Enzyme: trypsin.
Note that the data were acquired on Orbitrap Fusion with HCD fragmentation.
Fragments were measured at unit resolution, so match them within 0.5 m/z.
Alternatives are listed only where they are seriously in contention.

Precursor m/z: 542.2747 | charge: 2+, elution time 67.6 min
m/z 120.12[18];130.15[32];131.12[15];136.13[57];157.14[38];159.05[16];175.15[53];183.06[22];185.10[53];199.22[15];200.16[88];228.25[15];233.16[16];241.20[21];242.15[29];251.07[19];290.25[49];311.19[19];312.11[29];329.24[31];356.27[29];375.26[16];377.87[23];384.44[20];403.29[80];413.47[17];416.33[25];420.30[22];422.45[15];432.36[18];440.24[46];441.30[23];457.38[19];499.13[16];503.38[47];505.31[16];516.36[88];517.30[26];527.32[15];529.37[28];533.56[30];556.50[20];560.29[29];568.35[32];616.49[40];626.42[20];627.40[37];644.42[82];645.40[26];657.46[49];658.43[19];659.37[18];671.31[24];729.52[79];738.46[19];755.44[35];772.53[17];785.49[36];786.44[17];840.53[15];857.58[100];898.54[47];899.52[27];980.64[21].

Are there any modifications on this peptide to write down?
Yes (cyclisation to pyroglutamate on the N-terminus).

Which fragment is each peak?
175.15 -> y1 +R | 290.25 -> y2 +D | 403.29 -> y3 +L | 516.36 -> y4 +L | 644.42 -> y5 +Q | 772.53 -> y6 +Q | 422.45 -> y7^2 +A | 241.20 -> b2 +[Gln->pyro-Glu]-QE | 312.11 -> b3 +A | 440.24 -> b4 +Q | 568.35 -> b5 +Q | 157.14 -> y1-H2O | 626.42 -> y5-H2O | 533.56 -> precursor-H2O^2 | 517.30 -> y4 iso1 | 645.40 -> y5 iso1

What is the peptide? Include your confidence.
* [Gln->pyro-Glu]-QEAQQLLDR (confidence 99%)

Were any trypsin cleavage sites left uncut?
Missed cleavages: none.

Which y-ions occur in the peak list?
y1, y2, y3, y4, y5, y6 and y7.

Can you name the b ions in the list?
b2, b3, b4 and b5.

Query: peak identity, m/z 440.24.
That peak, m/z 440.24, is b4: the first 4 residues (QEAQ), charge 1+.